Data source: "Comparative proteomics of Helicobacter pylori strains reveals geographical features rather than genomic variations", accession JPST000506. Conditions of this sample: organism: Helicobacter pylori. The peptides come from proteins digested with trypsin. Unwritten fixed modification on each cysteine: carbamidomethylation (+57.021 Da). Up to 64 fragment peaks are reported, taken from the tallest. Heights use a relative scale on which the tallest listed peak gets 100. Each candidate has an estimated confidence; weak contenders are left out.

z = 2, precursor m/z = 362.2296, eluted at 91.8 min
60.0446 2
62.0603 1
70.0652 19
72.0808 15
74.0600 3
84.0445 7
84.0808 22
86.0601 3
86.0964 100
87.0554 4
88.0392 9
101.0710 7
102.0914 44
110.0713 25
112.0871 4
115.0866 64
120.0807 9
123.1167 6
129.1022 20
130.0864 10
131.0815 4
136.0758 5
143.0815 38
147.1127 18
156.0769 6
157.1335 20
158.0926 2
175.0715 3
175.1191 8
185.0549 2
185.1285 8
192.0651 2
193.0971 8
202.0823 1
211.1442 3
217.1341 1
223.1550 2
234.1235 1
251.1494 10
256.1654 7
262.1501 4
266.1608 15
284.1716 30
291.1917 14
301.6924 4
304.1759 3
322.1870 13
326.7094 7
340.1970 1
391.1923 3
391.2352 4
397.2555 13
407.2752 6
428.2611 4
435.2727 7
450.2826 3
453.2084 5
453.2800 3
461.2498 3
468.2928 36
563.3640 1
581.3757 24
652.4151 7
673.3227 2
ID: AALALHK (0.99)
Bond coverage: 6 of 6
Protein: Glyceraldehyde-3-phosphate dehydrogenase (gapA, P55971)
Position in protein: 212-218
Species: Helicobacter pylori
Order not shown by the fragments: none
Interpreted peaks: 86.0964 [L/I immonium] | 115.0866 [a2] | 143.0815 [b2] | 468.2928 [y4] | 284.1716 [y2] | 110.0713 [H immonium] | 581.3757 [y5] | 84.0808 [K-NH3 immonium] | 129.1022 [y1-H2O] | 157.1335 [int. AL-CO] | 147.1127 [y1] | 266.1608 [y2-H2O] | 291.1917 [y5^2] | 397.2555 [y3] | 322.1870 [int. ALH] | 130.0864 [y1-NH3] | 251.1494 [int. LH] | 185.1285 [int. AL] | 326.7094 [y6^2] | 256.1654 [b3] | 435.2727 [int. LALH] | 652.4151 [y6] | 450.2826 [y4-H2O] | 223.1550 [int. LH-CO]